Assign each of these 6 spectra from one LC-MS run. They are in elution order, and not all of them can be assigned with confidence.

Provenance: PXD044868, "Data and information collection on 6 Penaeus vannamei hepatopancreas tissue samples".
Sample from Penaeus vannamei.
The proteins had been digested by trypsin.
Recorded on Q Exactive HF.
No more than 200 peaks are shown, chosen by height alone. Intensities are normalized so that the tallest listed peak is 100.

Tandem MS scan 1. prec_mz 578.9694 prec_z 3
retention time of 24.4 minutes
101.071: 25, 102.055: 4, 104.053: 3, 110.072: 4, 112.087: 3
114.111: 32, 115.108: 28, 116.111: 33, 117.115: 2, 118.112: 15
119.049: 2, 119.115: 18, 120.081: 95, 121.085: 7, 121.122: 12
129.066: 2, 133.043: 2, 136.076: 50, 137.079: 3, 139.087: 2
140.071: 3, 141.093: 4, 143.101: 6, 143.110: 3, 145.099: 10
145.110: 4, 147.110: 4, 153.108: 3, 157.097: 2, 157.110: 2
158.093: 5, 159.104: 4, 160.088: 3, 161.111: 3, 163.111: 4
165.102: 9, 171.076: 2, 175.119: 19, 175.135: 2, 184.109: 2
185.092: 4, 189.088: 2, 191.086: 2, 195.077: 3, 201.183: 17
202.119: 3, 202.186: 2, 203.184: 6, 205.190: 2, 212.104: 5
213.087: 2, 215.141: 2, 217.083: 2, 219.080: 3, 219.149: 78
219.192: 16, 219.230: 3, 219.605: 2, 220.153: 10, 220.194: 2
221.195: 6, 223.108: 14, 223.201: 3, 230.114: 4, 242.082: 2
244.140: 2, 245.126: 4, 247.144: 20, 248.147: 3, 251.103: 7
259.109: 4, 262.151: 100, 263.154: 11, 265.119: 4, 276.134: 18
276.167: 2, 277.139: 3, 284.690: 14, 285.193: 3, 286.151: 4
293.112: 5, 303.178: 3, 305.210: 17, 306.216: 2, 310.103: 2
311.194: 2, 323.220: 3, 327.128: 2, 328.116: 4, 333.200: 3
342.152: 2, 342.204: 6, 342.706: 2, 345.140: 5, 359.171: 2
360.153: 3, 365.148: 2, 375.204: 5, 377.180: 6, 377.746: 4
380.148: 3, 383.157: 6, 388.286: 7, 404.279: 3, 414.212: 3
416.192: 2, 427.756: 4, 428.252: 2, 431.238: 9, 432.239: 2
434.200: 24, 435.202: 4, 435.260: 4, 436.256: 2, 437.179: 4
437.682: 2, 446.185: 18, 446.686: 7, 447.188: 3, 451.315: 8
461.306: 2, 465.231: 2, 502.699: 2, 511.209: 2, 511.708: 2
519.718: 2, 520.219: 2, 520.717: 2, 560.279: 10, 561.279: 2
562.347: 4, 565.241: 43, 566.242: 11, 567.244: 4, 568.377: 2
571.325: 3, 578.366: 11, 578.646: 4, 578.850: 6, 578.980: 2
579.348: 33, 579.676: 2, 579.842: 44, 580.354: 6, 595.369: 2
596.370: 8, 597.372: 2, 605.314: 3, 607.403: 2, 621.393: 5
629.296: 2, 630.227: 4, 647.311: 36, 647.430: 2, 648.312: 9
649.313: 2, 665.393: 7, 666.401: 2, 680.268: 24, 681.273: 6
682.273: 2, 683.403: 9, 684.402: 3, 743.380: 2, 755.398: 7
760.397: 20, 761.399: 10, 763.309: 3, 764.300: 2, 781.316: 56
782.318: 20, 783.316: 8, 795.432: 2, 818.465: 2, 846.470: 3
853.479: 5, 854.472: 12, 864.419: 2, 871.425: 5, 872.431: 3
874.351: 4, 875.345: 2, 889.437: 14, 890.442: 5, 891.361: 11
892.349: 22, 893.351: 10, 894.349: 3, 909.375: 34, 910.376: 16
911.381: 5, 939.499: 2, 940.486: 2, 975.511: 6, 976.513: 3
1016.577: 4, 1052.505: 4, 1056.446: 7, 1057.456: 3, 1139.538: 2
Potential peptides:
#1 K(itraq8)YSYELSEQQR, 0.95
Order not shown by the fragments: K1-Y2
Peak labels:
* 136.08 = Y immonium
* 647.31 = y5
* 116.11 = tag reporter
* 114.11 = tag reporter
* 115.11 = tag reporter
* 101.07 = Q immonium
* 760.40 = y6
* 175.12 = y1
* 119.12 = tag reporter
* 305.21 = whole tag
* 118.11 = tag reporter
* 889.44 = y7
* 121.12 = tag reporter
* 761.40 = y6 isotope
* 560.28 = y4
* 648.31 = y5 isotope
* 683.40 = b3
* 431.24 = y3
* 596.37 = b2
* 665.39 = b3-H2O
* 975.51 = b5
* 342.20 = b3++
* 890.44 = y7 isotope
* 871.43 = y7-H2O
* 158.09 = y1-NH3
* 345.14 = internal SEQ
* 102.06 = E immonium
* 1052.51 = y8
* 286.15 = y2-NH3
* 414.21 = y3-NH3
* 137.08 = Y immonium isotope
* 333.20 = b3-H2O++
* 846.47 = b4
* 112.09 = R-NH3 immonium
* 684.40 = b3 isotope
* 380.15 = internal SYE
* 976.51 = b5 isotope
* 303.18 = y2
* 872.43 = y7-H2O isotope
* 327.13 = internal SEQ-H2O
* 666.40 = b3-H2O isotope
* 629.30 = y5-H2O
* 568.38 = a2
* 117.12 = tag reporter
* 561.28 = y4 isotope
* 1139.54 = y9
* 306.22 = whole tag isotope
* 157.11 = y1-H2O
* 649.31 = y5 2nd isotope
* 342.71 = b3++ isotope
* 597.37 = b2 isotope
* 432.24 = y3 isotope

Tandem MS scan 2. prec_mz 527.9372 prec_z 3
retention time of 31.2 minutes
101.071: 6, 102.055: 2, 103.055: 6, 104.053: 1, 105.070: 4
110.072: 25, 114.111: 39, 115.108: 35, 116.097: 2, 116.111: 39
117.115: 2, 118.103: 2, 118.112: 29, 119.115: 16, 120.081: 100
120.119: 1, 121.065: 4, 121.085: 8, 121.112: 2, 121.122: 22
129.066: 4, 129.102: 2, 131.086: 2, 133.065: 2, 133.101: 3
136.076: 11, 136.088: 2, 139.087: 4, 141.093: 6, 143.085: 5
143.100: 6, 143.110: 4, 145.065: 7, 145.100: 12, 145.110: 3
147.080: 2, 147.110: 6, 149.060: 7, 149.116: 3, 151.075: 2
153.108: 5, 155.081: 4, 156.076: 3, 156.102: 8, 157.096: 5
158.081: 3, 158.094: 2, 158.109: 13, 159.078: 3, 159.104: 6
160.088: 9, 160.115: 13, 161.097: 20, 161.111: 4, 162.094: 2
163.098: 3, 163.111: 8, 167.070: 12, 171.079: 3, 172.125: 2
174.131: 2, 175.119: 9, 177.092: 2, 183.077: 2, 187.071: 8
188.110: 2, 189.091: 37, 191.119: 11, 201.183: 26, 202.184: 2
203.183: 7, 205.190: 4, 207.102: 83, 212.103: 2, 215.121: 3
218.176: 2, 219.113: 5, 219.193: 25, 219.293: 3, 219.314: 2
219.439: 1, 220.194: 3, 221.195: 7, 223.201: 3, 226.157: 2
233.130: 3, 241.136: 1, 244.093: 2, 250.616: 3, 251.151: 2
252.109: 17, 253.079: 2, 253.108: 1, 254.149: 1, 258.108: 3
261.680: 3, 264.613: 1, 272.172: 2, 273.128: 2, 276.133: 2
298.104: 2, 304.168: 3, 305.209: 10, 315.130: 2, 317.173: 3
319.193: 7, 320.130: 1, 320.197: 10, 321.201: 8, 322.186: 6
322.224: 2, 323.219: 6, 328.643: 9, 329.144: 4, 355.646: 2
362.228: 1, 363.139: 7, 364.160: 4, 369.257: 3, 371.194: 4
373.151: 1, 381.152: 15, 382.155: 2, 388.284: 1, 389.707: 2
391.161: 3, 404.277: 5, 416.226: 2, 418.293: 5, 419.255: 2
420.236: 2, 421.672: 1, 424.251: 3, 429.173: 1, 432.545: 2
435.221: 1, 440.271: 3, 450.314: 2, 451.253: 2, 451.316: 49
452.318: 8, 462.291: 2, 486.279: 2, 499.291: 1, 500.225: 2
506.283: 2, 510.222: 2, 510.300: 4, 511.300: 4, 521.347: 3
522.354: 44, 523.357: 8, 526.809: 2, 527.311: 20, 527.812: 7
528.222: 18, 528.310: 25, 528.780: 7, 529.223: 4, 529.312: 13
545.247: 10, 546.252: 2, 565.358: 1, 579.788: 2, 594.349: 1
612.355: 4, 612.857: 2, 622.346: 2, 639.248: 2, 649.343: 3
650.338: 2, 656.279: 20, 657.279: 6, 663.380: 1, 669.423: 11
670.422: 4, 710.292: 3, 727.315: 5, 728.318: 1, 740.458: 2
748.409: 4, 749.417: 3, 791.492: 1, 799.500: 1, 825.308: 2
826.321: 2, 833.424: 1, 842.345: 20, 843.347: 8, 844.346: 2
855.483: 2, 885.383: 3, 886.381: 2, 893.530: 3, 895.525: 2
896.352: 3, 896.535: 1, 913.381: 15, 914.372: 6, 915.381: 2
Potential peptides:
#1 HNEFQADAFAK(itraq8), 0.99
Order not shown by the fragments: H1-N2
Peak labels:
* 451.32 = y1
* 522.35 = y2
* 116.11 = tag reporter
* 114.11 = tag reporter
* 115.11 = tag reporter
* 118.11 = tag reporter
* 110.07 = H immonium
* 121.12 = tag reporter
* 842.35 = b7
* 656.28 = b5
* 252.11 = b2
* 119.12 = tag reporter
* 381.15 = b3
* 913.38 = b8
* 669.42 = y3
* 328.64 = b5++
* 523.36 = y2 isotope
* 843.35 = b7 isotope
* 452.32 = y1 isotope
* 363.14 = b3-H2O
* 657.28 = b5 isotope
* 101.07 = Q immonium
* 727.32 = b6
* 329.14 = b5++ isotope
* 364.16 = b6++
* 670.42 = y3 isotope
* 896.35 = b8-NH3
* 710.29 = b6-NH3
* 258.11 = internal ADA
* 885.38 = a8
* 261.68 = y2++
* 391.16 = internal NEF
* 117.12 = tag reporter
* 886.38 = a8 isotope
* 102.06 = E immonium
* 639.25 = b5-NH3
* 740.46 = y4
* 355.65 = b6-NH3++
* 825.31 = b7-NH3
* 118.10 = tag reporter
* 121.11 = tag reporter
* 844.35 = b7 2nd isotope
* 382.16 = b3 isotope
* 855.48 = y5
* 315.13 = internal QAD
* 728.32 = b6 isotope
* 120.12 = tag reporter
* 320.13 = b5-NH3++
* 264.61 = b4++
* 373.15 = internal NEF-H2O
* 421.67 = b7++

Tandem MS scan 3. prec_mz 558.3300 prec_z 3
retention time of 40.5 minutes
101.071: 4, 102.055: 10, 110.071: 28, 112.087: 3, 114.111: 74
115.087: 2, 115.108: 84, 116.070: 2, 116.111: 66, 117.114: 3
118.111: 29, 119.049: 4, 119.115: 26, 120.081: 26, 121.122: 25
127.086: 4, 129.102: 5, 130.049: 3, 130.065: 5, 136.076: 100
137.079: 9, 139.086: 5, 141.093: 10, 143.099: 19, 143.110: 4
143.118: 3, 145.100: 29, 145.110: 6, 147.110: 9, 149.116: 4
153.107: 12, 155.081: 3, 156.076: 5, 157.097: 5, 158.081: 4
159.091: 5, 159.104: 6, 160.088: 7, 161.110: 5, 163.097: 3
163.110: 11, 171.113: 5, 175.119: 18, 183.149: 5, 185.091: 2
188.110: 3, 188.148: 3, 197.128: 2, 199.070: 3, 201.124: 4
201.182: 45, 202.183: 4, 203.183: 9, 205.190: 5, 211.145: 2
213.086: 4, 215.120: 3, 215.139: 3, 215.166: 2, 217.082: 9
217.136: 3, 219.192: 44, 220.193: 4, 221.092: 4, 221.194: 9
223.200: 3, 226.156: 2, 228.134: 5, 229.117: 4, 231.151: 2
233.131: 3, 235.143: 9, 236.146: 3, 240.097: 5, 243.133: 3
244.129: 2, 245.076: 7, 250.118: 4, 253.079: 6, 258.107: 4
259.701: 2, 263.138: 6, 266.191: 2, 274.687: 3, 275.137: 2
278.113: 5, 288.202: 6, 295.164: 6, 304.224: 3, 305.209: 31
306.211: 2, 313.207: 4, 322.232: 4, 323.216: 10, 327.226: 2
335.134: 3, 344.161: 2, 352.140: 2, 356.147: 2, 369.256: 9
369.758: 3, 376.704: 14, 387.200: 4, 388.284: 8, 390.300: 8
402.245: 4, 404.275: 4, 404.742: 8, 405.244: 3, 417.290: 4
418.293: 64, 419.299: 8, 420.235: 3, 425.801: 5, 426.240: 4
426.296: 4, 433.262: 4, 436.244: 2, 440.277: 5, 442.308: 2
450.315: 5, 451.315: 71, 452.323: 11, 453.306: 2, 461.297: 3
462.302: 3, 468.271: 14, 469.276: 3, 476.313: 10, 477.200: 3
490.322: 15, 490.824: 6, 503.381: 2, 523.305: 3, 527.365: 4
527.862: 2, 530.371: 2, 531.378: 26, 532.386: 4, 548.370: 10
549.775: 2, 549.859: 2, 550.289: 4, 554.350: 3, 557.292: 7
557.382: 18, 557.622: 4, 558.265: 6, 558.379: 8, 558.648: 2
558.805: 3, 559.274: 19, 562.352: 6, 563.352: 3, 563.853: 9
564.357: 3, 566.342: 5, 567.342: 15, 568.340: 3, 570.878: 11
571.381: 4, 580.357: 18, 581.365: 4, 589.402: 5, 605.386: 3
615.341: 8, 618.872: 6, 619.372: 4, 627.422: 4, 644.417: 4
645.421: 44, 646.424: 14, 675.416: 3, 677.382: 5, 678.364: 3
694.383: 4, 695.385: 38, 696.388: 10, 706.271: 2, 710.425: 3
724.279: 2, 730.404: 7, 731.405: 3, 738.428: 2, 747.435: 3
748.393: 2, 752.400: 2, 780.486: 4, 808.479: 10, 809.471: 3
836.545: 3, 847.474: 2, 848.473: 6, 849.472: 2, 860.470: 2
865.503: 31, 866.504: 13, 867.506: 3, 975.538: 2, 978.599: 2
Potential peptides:
#1 (itraq8)-LINYGLNEK(itraq8) picked at isotope +1, 0.60
#2 (itraq8)-LINYGLN(deam)EK(itraq8), 0.40
Either deamidation, or the instrument picked a heavier isotope.
Peak labels for the leading candidate:
* 136.08 = Y immonium
* 115.11 = tag reporter
* 114.11 = tag reporter
* 451.32 = y1
* 116.11 = tag reporter
* 418.29 = b1
* 645.42 = b3
* 865.50 = b5
* 305.21 = whole tag
* 118.11 = tag reporter
* 119.12 = tag reporter
* 531.38 = b2
* 121.12 = tag reporter
* 580.36 = y2
* 646.42 = b3 isotope
* 866.50 = b5 isotope
* 452.32 = y1 isotope
* 808.48 = b4
* 102.06 = E immonium
* 137.08 = Y immonium isotope
* 419.30 = b1 isotope
* 390.30 = a1
* 562.35 = y2-H2O
* 848.47 = b5-NH3
* 532.39 = b2 isotope
* 581.37 = y2 isotope
* 780.49 = a4
* 867.51 = b5 2nd isotope
* 117.11 = tag reporter
* 335.13 = internal NYG
* 563.35 = y2-H2O isotope
* 503.38 = a2
* 849.47 = b5-NH3 isotope
* 306.21 = whole tag isotope
* 847.47 = y5-NH3

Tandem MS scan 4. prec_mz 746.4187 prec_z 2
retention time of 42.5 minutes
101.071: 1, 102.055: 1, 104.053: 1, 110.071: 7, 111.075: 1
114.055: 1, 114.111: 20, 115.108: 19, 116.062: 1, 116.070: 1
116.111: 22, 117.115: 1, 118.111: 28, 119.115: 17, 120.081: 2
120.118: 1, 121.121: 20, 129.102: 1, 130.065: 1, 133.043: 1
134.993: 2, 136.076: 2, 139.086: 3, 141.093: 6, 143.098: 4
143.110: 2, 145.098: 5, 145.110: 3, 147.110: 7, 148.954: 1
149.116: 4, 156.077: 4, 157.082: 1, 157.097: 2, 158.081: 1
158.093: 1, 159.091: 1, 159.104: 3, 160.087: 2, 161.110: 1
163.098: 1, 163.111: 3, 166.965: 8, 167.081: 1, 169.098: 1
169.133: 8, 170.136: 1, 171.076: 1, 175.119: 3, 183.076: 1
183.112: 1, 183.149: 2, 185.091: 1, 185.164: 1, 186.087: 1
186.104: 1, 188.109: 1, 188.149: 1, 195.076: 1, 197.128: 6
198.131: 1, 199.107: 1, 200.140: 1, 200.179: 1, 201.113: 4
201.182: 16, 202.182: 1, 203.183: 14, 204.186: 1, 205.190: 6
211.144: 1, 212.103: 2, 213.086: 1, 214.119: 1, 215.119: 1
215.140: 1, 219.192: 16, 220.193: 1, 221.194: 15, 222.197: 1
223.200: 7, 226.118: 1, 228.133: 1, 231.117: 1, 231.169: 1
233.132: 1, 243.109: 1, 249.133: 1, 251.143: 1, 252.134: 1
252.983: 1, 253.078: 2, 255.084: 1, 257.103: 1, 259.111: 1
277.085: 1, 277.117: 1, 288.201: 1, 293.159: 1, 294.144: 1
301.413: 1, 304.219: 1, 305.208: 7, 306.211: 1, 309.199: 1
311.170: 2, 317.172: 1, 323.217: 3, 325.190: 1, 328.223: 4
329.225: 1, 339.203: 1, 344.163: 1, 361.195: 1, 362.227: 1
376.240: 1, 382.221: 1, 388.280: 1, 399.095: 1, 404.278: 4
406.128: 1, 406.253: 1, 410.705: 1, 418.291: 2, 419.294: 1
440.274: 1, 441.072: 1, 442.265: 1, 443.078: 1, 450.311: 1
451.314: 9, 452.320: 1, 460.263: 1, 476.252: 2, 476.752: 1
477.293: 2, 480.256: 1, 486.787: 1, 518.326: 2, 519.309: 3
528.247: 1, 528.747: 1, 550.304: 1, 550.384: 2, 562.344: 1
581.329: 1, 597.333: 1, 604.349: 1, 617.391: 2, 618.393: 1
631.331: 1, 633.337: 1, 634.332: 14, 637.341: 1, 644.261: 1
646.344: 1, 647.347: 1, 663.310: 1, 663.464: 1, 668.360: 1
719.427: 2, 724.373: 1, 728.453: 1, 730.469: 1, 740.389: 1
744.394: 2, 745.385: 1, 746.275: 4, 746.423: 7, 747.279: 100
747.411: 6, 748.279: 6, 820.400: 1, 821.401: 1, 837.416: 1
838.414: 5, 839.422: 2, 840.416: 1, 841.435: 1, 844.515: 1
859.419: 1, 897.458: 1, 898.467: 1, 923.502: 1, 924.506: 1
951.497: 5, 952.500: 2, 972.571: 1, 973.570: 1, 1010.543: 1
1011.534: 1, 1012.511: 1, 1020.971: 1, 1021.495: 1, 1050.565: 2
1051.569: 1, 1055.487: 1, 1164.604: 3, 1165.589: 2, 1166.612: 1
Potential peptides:
#1 (itraq8)-TGSSSNLVNPVL, 0.45
#2 (itraq8)-TGSSSNIVNPVL, 0.45
Leucine and isoleucine cannot be told apart here.
Peak labels for the leading candidate:
* 118.11 = tag reporter
* 116.11 = tag reporter
* 114.11 = tag reporter
* 121.12 = tag reporter
* 115.11 = tag reporter
* 119.12 = tag reporter
* 305.21 = whole tag
* 951.50 = b7
* 838.41 = b6
* 328.22 = y3
* 1164.60 = b9
* 839.42 = b6 isotope
* 1050.57 = b8
* 952.50 = b7 isotope
* 1051.57 = b8 isotope
* 120.12 = tag reporter
* 231.17 = y2
* 923.50 = a7
* 406.25 = b1
* 117.12 = tag reporter
* 442.27 = y4
* 329.23 = y3 isotope
* 724.37 = b5
* 637.34 = b4
* 820.40 = b6-H2O
* 1011.53 = y10-H2O
* 1012.51 = y10-NH3
* 924.51 = a7 isotope
* 821.40 = b6-H2O isotope
* 550.30 = b3
* 306.21 = whole tag isotope

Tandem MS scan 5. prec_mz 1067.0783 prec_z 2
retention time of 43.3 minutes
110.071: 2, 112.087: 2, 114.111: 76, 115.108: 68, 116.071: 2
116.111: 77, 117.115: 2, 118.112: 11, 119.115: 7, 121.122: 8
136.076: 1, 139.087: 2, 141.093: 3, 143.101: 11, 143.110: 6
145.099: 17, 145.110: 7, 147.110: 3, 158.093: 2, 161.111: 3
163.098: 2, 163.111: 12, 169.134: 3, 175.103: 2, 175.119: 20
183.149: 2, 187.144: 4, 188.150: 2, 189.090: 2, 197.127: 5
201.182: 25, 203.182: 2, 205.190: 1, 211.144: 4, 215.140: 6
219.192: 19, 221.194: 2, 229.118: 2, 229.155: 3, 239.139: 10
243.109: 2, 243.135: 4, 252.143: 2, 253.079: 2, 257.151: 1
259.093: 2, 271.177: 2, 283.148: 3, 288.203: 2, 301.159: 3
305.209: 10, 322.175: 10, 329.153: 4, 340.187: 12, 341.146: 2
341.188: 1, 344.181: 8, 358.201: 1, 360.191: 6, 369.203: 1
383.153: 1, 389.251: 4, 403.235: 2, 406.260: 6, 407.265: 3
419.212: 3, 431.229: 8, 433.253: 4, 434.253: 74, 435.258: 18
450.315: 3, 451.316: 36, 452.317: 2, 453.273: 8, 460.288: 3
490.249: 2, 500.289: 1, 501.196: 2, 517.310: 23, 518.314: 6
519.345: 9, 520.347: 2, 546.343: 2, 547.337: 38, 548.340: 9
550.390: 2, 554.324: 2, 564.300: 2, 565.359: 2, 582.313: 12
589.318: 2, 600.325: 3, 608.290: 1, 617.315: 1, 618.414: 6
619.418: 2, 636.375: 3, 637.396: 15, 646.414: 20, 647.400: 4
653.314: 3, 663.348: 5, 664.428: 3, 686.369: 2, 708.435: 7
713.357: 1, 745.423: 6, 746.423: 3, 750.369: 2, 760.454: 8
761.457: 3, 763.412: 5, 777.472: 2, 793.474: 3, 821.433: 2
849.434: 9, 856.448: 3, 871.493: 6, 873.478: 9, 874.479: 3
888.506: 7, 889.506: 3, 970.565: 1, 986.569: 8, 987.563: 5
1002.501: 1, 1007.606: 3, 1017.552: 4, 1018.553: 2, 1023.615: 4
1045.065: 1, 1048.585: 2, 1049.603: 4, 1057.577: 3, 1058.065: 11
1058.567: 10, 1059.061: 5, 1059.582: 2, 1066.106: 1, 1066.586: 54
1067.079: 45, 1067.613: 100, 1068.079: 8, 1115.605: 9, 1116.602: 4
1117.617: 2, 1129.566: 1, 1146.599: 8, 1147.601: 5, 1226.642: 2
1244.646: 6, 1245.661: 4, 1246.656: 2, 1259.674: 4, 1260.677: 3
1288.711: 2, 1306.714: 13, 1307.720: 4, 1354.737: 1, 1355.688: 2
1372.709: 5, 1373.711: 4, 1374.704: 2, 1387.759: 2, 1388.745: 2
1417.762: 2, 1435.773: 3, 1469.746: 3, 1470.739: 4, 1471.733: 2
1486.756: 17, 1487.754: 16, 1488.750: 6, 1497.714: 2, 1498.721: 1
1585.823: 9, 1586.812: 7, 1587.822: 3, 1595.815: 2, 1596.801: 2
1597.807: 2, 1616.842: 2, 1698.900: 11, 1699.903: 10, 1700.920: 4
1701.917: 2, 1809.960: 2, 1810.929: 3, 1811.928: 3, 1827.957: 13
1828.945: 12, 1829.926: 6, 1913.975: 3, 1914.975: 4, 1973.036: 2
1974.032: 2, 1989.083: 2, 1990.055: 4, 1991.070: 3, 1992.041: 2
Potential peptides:
#1 (itraq8)-ELVNQEEIQVEGATLR picked at isotope +1, 0.99
Order not shown by the fragments: V10-E11
Peak labels:
* 116.11 = tag reporter
* 114.11 = tag reporter
* 434.25 = b1
* 115.11 = tag reporter
* 1066.59 = precursor++
* 1067.08 = precursor++ isotope
* 547.34 = b2
* 517.31 = y5
* 175.12 = y1
* 646.41 = b3
* 435.26 = b1 isotope
* 1486.76 = y13
* 1487.75 = y13 isotope
* 1827.96 = b14-NH3
* 1828.95 = b14-NH3 isotope
* 118.11 = tag reporter
* 1058.07 = precursor-NH3++
* 1698.90 = y15
* 1699.90 = y15 isotope
* 1058.57 = precursor-NH3++ isotope
* 1585.82 = y14
* 548.34 = b2 isotope
* 519.35 = a2
* 873.48 = y8
* 1115.61 = y10
* 986.57 = y9
* 1146.60 = b7
* 121.12 = tag reporter
* 760.45 = b4
* 119.12 = tag reporter
* 888.51 = b5
* 215.14 = internal TL
* 1488.75 = y13 2nd isotope
* 618.41 = a3
* 871.49 = b5-NH3
* 1244.65 = y11
* 745.42 = y7
* 406.26 = a1
* 518.31 = y5 isotope
* 1147.60 = b7 isotope
* 197.13 = internal TL-H2O
* 1372.71 = y12
* 1059.06 = precursor-NH3++ 2nd isotope
* 1116.60 = y10 isotope
* 187.14 = internal TL-CO
* 1700.92 = y15 2nd isotope
* 1373.71 = y12 isotope
* 1470.74 = y13-NH3 isotope
* 389.25 = y3
* 1259.67 = b8
* 243.14 = internal EI
* 1017.55 = b6
* 1057.58 = precursor-H2O++
* 1469.75 = y13-NH3
* 889.51 = b5 isotope
* 856.45 = y8-NH3
* 761.46 = b4 isotope
* 874.48 = y8 isotope
* 460.29 = y4
* 746.42 = y7 isotope
* 1260.68 = b8 isotope
* 407.27 = a1 isotope
* 1701.92 = y15 3rd isotope
* 229.12 = internal VE
* 288.20 = y2
* 1387.76 = b9
* 271.18 = y2-NH3
* 1471.73 = y13-NH3 2nd isotope
* 520.35 = a2 isotope
* 1226.64 = y11-H2O
* 117.12 = tag reporter
* 1018.55 = b6 isotope
* 158.09 = y1-NH3
* 243.11 = internal NQ
* 619.42 = a3 isotope
* 112.09 = R-NH3 immonium
* 1355.69 = y12-NH3
* 501.20 = internal NQEE
* 1374.70 = y12 2nd isotope
* 259.09 = internal EE
* 1129.57 = b7-NH3
* 500.29 = y5-NH3

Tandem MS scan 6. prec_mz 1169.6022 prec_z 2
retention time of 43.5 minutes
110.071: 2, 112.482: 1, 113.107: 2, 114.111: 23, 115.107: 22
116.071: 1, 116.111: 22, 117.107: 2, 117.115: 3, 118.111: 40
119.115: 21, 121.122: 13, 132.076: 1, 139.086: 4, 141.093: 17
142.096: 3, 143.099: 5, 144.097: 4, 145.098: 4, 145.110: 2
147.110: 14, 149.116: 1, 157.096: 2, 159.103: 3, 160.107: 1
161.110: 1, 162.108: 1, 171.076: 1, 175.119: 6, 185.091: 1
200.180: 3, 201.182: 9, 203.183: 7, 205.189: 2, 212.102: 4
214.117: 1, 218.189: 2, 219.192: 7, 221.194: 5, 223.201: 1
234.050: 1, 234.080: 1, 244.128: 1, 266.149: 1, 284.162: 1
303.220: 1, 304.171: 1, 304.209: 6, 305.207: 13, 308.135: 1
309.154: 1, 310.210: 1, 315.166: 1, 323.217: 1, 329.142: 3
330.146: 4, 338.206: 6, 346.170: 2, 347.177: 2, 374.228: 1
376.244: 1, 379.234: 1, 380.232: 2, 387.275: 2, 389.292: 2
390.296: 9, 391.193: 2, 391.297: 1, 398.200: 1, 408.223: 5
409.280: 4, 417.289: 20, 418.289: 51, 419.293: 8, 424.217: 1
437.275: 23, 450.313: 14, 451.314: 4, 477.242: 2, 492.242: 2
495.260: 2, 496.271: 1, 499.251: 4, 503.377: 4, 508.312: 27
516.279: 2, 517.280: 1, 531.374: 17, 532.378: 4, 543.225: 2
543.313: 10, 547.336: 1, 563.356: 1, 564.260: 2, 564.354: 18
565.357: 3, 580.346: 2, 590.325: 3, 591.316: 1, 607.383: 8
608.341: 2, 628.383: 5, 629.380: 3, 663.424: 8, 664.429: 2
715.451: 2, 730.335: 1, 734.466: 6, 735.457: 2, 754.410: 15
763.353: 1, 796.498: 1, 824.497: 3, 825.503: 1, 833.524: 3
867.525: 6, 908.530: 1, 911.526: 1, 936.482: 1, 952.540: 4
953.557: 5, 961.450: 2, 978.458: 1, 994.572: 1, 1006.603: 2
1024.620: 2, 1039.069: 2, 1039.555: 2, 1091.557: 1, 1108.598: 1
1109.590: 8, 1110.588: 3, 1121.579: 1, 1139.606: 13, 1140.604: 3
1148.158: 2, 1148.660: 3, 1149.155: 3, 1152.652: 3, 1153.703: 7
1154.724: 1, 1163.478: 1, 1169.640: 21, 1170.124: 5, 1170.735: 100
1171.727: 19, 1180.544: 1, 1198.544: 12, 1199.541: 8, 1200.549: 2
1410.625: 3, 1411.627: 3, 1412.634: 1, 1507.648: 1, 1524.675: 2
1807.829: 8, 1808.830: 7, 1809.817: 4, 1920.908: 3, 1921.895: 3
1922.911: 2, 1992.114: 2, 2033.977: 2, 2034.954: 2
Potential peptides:
#1 (itraq8)-ILPSVNPDGYTFTHTSER, 0.99
Order not shown by the fragments: P3-V5, P7-D8, G9-Y10, T11-F12, T13-H14, S16-E17
Peak labels:
* 418.29 = b1
* 118.11 = tag reporter
* 114.11 = tag reporter
* 115.11 = tag reporter
* 116.11 = tag reporter
* 119.12 = tag reporter
* 531.37 = b2
* 121.12 = tag reporter
* 1198.54 = y10
* 390.30 = a1
* 1199.54 = y10 isotope
* 419.29 = b1 isotope
* 1807.83 = y16
* 1808.83 = y16 isotope
* 175.12 = y1
* 503.38 = a2
* 532.38 = b2 isotope
* 1410.63 = y12
* 1411.63 = y12 isotope
* 117.12 = tag reporter
* 1921.90 = y17 isotope
* 1920.91 = y17
* 391.19 = y3
* 117.11 = tag reporter
* 1524.68 = y13
* 110.07 = H immonium
* 961.45 = y8-NH3
* 1922.91 = y17 2nd isotope
* 492.24 = y4
* 113.11 = tag reporter
* 1200.55 = y10 2nd isotope
* 1507.65 = y13-NH3
* 284.16 = internal PSV
* 1412.63 = y12 2nd isotope
* 978.46 = y8
* 391.30 = a1 isotope
* 398.20 = internal PSVN
* 1180.54 = y10-H2O
* 730.34 = y6
* 266.15 = internal PSV-H2O